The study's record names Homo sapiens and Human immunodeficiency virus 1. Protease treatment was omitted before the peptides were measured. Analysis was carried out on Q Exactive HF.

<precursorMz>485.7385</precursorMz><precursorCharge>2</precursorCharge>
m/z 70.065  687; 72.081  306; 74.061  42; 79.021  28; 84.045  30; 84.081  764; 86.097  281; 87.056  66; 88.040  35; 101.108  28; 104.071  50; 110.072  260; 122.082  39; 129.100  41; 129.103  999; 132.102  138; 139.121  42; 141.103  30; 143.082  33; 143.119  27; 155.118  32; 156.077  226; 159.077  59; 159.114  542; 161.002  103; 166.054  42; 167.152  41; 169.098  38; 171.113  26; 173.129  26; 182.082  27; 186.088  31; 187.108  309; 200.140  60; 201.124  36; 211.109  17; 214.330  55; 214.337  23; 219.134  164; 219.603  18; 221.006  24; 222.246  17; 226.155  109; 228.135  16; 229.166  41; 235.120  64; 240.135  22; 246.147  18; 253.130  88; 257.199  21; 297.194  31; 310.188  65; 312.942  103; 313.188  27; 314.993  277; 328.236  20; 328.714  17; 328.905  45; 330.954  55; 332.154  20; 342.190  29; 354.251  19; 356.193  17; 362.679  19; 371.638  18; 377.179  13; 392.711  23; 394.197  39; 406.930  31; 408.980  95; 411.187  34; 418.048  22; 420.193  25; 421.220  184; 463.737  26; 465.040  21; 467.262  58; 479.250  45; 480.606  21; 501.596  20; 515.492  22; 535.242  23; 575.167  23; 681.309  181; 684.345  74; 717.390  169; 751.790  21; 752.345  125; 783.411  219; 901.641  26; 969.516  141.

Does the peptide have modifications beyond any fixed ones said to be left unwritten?
No.

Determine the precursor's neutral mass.
Computed: 969.462 Da. Method: (m/z − 1.00728) × 2.

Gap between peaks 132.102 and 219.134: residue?
That is a gap of 87.032, so it matches serine (S) (residue mass 87.032).

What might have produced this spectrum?
NARHSDASL - secure, 98%

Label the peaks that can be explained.
86.10 -> imm L/I, 87.06 -> a1, 88.04 -> imm D, 110.07 -> imm H, 132.10 -> y1, 186.09 -> b2, 201.12 -> y2-H2O, 219.13 -> y2, 332.15 -> b6-H2O++, 342.19 -> b3, 411.19 -> b8-H2O++, 420.19 -> b8++, 479.25 -> b4, 681.31 -> b6, 752.35 -> b7

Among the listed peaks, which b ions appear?
b2, b3, b4, b6, b7 and b8.

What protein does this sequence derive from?
Protein TASOR (TASOR, Q9UK61, Homo sapiens), residues 781 to 789.